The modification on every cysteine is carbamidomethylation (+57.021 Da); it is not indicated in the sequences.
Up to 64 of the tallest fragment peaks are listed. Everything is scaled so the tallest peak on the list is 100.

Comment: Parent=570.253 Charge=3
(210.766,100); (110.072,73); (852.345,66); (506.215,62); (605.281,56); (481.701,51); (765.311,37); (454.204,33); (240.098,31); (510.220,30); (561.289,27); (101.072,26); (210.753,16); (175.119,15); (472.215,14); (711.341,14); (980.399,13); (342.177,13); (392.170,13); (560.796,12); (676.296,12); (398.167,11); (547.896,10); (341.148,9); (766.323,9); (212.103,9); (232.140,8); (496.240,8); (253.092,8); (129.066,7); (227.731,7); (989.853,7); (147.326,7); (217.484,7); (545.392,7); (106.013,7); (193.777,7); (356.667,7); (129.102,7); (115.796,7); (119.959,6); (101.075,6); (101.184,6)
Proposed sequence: DAERKEQSCVNCGR (confidence 99%)
Mods: only the fixed ones
Molecular formula: C64H109N25O26S2
Monoisotopic mass: 1707.7417 Da
Intensity explained: 47%
Bonds covered: 9 of 13
Protein's organism: Homo sapiens
Measured neutral mass: 1707.737 Da
Residues whose order the peaks leave open: D1-R4, K5-E6
Identified fragments: 101.072 is imm Q, 175.119 is y1, 232.140 is y2, 356.667 is b6-NH3++, 392.170 is y3, 454.204 is b4-H2O, 472.215 is b4, 481.701 is y8-H2O++, 506.215 is y4, 605.281 is y5, 711.341 is b6-H2O, 765.311 is y6, 852.345 is y7, 980.399 is y8

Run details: Biological source: Homo sapiens. Recorded for this sample: strain: U2OS; material: cells; method: Q Exactive HF; fraction: F1. Dissociation method: HCD.